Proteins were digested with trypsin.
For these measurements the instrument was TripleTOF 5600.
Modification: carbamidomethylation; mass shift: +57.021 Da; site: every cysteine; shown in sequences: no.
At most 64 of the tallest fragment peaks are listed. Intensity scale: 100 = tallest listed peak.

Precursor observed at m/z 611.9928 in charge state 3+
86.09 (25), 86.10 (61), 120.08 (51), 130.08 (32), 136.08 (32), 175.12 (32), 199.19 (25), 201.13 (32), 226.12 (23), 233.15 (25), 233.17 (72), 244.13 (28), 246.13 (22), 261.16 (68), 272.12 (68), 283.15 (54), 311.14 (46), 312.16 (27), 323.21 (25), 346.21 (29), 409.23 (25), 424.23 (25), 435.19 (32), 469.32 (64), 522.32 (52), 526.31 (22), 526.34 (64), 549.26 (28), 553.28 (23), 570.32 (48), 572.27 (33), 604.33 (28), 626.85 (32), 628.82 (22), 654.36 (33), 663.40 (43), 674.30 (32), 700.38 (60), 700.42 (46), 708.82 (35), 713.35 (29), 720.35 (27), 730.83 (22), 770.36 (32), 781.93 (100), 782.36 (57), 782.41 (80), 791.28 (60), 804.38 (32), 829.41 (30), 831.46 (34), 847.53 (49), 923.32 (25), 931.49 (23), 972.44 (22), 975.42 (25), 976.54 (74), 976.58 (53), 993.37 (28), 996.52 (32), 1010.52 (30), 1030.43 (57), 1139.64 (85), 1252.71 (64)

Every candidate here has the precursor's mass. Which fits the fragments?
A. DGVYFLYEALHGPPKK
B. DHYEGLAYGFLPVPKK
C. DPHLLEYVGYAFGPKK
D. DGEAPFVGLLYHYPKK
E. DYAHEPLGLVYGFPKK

Best fit: A
Matched ions (b and y): 13 for A, 0 for B, 0 for C, 1 for D and 0 for E.

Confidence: very high, 99%
Fragment ions: 120.08 F immonium, 136.08 Y immonium, 244.13 a3, 272.12 b3, 323.21 internal-PPK, 424.23 internal-YFL, 435.19 b4, 469.32 y4, 526.34 y5, 570.32 y10²⁺, 626.85 y11²⁺, 663.40 y6, 700.38 y12²⁺, 781.93 y13²⁺, 831.46 y14²⁺, 847.53 y8, 1139.64 y10, 1252.71 y11